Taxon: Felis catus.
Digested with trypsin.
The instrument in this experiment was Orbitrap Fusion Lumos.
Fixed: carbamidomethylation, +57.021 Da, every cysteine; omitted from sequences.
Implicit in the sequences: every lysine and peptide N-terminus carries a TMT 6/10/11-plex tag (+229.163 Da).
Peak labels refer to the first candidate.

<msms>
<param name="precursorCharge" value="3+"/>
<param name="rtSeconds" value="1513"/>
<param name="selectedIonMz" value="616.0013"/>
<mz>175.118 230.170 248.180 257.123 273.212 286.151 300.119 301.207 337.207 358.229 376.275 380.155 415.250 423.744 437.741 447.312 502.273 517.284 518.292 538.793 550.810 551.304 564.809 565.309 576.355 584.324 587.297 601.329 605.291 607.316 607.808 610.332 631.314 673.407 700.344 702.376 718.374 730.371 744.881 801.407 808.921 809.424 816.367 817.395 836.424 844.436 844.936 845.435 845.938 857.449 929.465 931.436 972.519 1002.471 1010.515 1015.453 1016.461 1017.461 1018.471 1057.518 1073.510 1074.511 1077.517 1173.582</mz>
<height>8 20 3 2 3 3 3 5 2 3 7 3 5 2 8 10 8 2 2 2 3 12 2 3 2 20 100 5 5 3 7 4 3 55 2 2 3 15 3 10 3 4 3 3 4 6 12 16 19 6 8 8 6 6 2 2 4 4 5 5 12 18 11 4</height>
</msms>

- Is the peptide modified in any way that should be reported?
  No, none to report.

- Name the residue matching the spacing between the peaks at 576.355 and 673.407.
  Delta = 97.052; match: proline (P) (residue mass 97.053).

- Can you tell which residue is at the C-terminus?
  K, that is, lysine.

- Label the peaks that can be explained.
  587.297 b8 2+; 673.407 y4; 230.170 cleaved tag; 447.312 y2; 437.741 b5 2+; 376.275 y1; 857.449 b5-NH3; 972.519 y7; 605.291 b3; 1173.582 b8; 358.229 b1; 744.881 y11 2+; 300.119 internal-PSD; 565.309 y8 2+ 13C; 718.374 b4; 564.809 y8 2+; 337.207 y4 2+; 576.355 y3; 700.344 b10 2+

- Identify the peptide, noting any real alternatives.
  QSCLRPSDPEAK, probability 99%

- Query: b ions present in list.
  b1, b3, b4, b5, b8 and b10.

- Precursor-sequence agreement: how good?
  With a calculated m/z of 616.0013, the error comes to 0.0 ppm.

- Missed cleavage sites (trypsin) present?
  Missed cleavages: none.

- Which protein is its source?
  Acyl-coenzyme A oxidase (ACOX2, A0ABI7YSE2), residues 325 to 336.